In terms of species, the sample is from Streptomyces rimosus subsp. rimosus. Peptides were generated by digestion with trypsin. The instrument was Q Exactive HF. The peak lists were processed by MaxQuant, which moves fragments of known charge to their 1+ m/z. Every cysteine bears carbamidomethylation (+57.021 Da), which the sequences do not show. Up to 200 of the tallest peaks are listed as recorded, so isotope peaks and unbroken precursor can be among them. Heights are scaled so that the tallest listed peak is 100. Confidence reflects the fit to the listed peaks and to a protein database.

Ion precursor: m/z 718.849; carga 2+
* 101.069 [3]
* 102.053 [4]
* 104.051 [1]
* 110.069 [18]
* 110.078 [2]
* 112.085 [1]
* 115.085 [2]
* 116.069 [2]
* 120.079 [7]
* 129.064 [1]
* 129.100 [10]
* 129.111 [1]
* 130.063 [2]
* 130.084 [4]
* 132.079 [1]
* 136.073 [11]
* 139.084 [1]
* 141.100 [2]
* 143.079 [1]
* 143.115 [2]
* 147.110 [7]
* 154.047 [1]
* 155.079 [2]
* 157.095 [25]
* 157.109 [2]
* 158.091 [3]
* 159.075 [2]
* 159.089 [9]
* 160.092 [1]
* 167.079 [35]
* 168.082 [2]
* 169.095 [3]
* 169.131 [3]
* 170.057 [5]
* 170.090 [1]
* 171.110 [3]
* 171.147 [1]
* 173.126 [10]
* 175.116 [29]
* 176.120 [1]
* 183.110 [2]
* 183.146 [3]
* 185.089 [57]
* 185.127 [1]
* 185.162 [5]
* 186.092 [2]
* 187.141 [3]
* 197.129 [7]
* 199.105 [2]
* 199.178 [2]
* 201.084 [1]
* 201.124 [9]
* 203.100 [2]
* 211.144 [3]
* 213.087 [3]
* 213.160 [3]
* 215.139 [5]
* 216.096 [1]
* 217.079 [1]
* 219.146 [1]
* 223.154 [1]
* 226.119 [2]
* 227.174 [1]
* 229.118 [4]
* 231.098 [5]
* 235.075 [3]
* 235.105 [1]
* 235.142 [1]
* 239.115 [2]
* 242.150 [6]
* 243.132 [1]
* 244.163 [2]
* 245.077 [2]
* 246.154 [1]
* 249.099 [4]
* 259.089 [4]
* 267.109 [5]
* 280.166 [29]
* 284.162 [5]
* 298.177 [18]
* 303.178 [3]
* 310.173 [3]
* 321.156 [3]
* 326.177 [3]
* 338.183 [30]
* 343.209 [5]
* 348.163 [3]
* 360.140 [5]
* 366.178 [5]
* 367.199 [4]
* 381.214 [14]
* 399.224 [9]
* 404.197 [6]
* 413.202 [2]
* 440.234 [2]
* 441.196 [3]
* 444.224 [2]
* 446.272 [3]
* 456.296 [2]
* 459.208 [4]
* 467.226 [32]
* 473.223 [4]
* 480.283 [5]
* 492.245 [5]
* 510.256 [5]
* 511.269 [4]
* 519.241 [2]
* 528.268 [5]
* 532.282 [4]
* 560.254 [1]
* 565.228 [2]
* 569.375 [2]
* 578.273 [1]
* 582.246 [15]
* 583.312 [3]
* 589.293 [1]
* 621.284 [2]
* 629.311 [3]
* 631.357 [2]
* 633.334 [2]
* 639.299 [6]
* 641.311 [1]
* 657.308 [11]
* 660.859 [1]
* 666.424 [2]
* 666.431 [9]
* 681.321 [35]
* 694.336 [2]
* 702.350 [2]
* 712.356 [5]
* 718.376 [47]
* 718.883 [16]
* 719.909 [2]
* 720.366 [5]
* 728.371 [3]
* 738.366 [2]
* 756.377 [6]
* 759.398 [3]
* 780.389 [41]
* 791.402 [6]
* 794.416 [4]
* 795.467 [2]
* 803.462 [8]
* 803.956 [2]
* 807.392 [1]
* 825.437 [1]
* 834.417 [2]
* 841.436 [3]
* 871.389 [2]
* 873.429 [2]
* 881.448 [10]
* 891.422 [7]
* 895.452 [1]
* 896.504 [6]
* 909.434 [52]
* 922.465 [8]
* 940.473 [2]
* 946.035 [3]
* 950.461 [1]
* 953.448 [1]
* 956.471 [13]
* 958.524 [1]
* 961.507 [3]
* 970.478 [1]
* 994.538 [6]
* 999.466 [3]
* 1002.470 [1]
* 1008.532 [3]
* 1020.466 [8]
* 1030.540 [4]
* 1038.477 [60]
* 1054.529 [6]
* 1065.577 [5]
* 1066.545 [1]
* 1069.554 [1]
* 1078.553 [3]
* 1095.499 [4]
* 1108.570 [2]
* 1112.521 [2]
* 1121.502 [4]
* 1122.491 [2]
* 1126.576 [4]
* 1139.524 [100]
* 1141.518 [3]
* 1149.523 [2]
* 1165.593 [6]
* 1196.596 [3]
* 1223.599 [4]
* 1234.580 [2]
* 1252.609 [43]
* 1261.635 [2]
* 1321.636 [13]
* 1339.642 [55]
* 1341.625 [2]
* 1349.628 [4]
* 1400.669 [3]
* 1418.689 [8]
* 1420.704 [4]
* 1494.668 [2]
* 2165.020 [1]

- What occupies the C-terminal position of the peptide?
  Residue: arginine (R).

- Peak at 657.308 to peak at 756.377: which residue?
  Observed difference: 99.069. Matching residue: valine (V). Residue mass: 99.068.

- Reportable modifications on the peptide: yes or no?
  Modifications to report: none.

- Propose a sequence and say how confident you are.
  PSLTEEVVDEYR
Chance of being right: 0.99
Alternatives: nothing close

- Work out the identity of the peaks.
  y1-H2O 157.109 | y1-NH3 158.091 | LT-H2O internal 197.129 | SL internal 201.124 | TE-H2O internal 213.087 | LT internal 215.139 | EV internal 229.118 | TE internal 231.098 | DE internal 245.077 | b3-H2O 280.166 | b3 298.177 | y2-NH3 321.156 | y2 338.183 | TEE internal 360.140 | b4-H2O 381.214 | b4 399.224 | TEEV internal 459.208 | y3 467.226 | LTEE internal 473.223 | b5-H2O 510.256 | b5 528.268 | y4-NH3 565.228 | b6-H2O 639.299 | b6 657.308 | y5 681.321 | b7-H2O 738.366 | b7 756.377 | y6 780.389 | y7-H2O 891.422 | y7 909.434 | b9 970.478 | y8-H2O 1020.466 | y8 1038.477 | y9-NH3 1122.491 | y9 1139.524 | y10 1252.609 | y11-H2O 1321.636 | y11 1339.642

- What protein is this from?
  DNA-directed RNA polymerase subunit alpha (rpoA, A0ABY3Z5Y0), residues 7 to 18.

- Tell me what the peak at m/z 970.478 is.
  Peak at m/z 970.478, assigned b9: the first 9 residues (PSLTEEVVD), charge 1+.

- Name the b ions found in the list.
  b3, b4, b5, b6, b7 and b9.